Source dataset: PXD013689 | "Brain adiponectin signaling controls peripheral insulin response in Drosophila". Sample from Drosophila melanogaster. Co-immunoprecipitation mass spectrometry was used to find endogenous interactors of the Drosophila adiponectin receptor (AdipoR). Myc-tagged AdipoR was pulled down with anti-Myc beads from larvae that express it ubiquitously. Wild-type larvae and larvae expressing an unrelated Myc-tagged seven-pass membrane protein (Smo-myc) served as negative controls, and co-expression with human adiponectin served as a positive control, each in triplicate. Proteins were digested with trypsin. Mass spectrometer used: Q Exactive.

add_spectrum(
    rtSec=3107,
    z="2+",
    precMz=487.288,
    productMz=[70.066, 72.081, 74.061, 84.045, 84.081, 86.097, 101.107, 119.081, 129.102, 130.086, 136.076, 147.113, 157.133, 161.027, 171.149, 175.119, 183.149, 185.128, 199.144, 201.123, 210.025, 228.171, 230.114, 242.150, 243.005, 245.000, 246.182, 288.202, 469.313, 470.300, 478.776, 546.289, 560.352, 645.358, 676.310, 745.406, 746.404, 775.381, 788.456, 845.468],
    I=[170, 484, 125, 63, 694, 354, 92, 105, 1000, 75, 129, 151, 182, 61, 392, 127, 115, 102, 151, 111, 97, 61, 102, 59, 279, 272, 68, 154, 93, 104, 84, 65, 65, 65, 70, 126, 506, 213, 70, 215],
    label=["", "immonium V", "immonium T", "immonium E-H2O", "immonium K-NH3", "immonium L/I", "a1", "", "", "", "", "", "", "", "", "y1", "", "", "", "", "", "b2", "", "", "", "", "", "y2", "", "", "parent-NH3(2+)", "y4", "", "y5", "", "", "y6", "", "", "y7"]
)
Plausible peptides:
* KVTVEELR	high, 99%
Intensity explained: 41% | Cleavages seen: 6 of 7 | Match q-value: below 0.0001 | Protein: UDP-glucuronosyltransferase (Ugt49B1, Q9W2J4) | Organism: Drosophila melanogaster | Precursor neutral mass: 972.561 Da | Residues the ladder does not order: none